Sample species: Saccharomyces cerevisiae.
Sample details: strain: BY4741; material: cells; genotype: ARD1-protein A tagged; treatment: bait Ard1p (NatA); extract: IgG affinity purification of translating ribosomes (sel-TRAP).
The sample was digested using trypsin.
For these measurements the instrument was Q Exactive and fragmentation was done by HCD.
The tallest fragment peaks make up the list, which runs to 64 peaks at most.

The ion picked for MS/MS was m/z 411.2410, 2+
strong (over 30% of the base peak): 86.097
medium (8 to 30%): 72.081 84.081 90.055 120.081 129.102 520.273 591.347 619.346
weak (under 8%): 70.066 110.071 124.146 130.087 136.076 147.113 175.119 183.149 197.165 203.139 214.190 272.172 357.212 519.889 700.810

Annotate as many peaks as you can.
72.08 = imm V, 84.08 = imm K-NH3, 86.10 = imm L/I, 90.06 = y1, 136.08 = imm Y, 203.14 = y2, 214.19 = a2, 357.21 = b3, 520.27 = b4, 591.35 = a5, 619.35 = b5

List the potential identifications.
KLDYVLA
Conf.: very likely, 95%
Competing matches: -

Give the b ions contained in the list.
b3, b4 and b5.

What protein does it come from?
Small ribosomal subunit protein uS4A (RPS9A, O13516), residues 92 to 98 (not unique: other genes encoding it, 1).

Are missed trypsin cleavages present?
Yes; the enzyme missed 1, after K1.

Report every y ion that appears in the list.
y1 and y2.